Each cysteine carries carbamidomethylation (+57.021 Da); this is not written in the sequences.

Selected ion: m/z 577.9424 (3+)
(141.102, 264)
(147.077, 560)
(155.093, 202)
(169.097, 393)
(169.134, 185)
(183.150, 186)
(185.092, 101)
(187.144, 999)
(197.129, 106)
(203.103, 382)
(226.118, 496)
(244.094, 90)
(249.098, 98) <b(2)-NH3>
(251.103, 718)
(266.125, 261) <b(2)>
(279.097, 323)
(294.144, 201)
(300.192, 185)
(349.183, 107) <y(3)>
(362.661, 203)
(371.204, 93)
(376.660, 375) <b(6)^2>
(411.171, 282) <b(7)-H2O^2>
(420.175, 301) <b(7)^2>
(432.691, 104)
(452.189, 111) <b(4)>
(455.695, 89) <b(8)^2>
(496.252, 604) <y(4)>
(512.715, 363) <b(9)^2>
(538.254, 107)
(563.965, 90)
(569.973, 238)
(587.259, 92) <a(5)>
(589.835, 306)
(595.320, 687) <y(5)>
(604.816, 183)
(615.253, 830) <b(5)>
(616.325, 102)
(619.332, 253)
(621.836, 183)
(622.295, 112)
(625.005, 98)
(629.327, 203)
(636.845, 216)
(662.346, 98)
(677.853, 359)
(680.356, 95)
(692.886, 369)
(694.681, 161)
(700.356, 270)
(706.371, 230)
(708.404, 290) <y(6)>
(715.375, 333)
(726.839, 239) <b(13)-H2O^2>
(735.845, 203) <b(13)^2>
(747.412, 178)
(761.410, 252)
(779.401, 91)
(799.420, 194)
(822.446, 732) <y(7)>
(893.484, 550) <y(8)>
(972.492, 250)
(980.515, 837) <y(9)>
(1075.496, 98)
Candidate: HQDAYHSANLVFSRS (very likely, 90%)
Mods: none; Calculated mass: 1730.8125 Da; Neutral mass: 1730.805 Da

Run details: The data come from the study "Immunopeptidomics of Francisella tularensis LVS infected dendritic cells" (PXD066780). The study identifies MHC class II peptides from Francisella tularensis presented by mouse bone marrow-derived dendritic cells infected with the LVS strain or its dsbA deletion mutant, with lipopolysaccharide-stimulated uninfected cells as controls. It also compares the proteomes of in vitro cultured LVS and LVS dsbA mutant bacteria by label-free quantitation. These peptides were analyzed without prior protease digestion. For these measurements the instrument was Q Exactive.